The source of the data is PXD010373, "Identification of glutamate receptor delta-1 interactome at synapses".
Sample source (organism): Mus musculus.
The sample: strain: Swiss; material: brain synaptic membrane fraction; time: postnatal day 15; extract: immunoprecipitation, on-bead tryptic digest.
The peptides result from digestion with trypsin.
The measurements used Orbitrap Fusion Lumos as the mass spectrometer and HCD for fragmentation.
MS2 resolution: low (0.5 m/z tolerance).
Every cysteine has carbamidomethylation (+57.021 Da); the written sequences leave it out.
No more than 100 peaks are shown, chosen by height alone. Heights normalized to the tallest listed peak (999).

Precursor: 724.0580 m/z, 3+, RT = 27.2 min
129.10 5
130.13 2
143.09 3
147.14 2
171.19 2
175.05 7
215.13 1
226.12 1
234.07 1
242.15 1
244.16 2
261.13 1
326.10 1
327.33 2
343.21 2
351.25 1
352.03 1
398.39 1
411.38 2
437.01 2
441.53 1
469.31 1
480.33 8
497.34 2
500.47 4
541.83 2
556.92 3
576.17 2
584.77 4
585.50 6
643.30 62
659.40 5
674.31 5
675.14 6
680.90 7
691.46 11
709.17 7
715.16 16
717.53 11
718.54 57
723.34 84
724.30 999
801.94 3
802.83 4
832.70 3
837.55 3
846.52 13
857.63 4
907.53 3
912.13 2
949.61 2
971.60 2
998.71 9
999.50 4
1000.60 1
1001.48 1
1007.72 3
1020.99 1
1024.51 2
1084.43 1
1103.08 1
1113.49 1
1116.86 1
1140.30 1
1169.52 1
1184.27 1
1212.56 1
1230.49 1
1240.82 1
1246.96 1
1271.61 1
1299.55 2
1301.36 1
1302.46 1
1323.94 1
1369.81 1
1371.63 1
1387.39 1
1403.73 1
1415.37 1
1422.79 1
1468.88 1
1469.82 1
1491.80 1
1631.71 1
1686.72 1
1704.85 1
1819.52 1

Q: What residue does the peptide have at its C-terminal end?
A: Arginine, written R.

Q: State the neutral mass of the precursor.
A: That works out to 2169.152 Da: (m/z − 1.00728) × 3.

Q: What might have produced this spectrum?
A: QDGRGTPSSLLVSAVPHHRR (0.99)

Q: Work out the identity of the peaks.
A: [(175.05, "y1"), (226.12, "b2-H2O"), (244.16, "b2"), (437.01, "y7++"), (480.33, "y8++"), (497.34, "b5-NH3"), (500.47, "b10++"), (556.92, "b11++"), (857.63, "y16++"), (998.71, "b19++")]

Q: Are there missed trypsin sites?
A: 2 missed: after R4 and R19.